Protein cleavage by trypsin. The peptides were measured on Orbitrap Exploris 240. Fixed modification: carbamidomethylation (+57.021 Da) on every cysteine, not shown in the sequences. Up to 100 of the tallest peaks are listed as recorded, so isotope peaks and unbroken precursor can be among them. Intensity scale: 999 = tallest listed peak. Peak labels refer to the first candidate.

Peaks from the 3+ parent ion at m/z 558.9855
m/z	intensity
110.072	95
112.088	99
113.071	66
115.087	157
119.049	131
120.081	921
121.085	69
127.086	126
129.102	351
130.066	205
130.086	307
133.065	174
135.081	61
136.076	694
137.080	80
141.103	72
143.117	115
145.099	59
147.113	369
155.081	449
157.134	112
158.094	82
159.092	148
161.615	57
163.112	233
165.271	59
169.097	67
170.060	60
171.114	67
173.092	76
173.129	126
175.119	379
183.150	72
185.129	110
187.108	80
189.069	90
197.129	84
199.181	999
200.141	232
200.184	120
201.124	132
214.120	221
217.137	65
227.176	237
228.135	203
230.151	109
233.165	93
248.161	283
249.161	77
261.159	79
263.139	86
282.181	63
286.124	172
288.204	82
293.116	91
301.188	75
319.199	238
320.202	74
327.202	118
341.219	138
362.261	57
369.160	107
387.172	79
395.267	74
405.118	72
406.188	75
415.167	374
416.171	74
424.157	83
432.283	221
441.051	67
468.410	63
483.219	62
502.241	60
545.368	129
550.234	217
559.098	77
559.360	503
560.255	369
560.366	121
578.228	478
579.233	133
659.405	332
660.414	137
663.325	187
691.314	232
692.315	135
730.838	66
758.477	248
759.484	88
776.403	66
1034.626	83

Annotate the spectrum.
- 147.113: y(1)
- 248.161: y(2)
- 319.199: y(3)
- 432.283: y(4)
- 545.368: y(5)
- 659.405: y(6)
- 758.477: y(7)
- 1034.626: y(9)
- 227.176: b(2)
- 129.102: y(1)-18
- 130.086: y(1)-17
- 230.151: y(2)-18
- 301.188: y(3)-18
- 199.181: a(2)
- 286.124: internal-PGM
- 327.202: internal-IVN
- 341.219: internal-NII
- 415.167: internal-PGME
- 424.157: internal-MEY
- 578.228: internal-PGMEY
- 691.314: internal-PGMEYI
- 136.076: imm Y
- 137.080: imm Y M+1
- 200.184: a(2) M+1
- 249.161: y(2) M+1
- 320.202: y(3) M+1
- 416.171: internal-PGME M+1
- 579.233: internal-PGMEY M+1
- 660.414: y(6) M+1
- 692.315: internal-PGMEYI M+1
- 759.484: y(7) M+1

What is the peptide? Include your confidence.
LIPGMEYIVNIIATK - 99%

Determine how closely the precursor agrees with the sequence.
By calculation the m/z is 558.9881, which means an error of -4.7 ppm.

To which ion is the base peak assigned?
The peak at m/z 199.181 is the ion a(2), which here means the first 2 residues (LI), charge 1+, minus CO.

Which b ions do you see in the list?
b2.